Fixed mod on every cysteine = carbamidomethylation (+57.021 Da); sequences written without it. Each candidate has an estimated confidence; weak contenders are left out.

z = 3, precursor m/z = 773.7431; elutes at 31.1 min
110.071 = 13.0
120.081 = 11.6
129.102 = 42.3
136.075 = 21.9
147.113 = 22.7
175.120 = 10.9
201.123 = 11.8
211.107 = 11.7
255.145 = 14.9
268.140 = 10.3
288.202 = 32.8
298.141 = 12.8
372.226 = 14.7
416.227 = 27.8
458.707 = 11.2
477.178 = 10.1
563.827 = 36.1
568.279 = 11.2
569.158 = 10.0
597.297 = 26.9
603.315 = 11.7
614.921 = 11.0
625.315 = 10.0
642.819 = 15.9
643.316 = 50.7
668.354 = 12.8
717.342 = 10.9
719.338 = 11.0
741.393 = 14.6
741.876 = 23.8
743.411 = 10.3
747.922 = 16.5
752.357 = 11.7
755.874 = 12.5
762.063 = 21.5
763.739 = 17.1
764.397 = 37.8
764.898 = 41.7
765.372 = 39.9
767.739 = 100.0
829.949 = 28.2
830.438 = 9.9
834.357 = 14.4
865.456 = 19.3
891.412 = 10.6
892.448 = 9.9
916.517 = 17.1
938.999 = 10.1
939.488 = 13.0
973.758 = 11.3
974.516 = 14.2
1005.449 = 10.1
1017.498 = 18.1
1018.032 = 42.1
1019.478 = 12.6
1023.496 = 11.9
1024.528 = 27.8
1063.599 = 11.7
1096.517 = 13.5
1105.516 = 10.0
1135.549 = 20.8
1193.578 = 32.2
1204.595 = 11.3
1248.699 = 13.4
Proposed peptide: QRSAFAPVLRPPSSPPQACPR [99%]
Calculated monoisotopic mass: 2318.2066 Da
Error: +0.4 ppm
Neutral mass: 2318.207 Da
Interpreted peaks:
- F immonium, 120.081
- y1, 175.120
- y2-NH3, 255.145
- b2-NH3, 268.140
- b10²⁺, 563.827
- y11²⁺, 597.297
- b14²⁺, 747.922
- precursor-H2O³⁺, 767.739
- y15²⁺, 829.949
- y16²⁺, 865.456
- y17²⁺, 938.999
- y18²⁺, 974.516
- y19²⁺, 1018.032
- b19²⁺, 1024.528
- y10, 1096.517
- y11, 1193.578

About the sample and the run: The sample: run type: standard. Fragmentation used: HCD. The peptides are synthetic standards.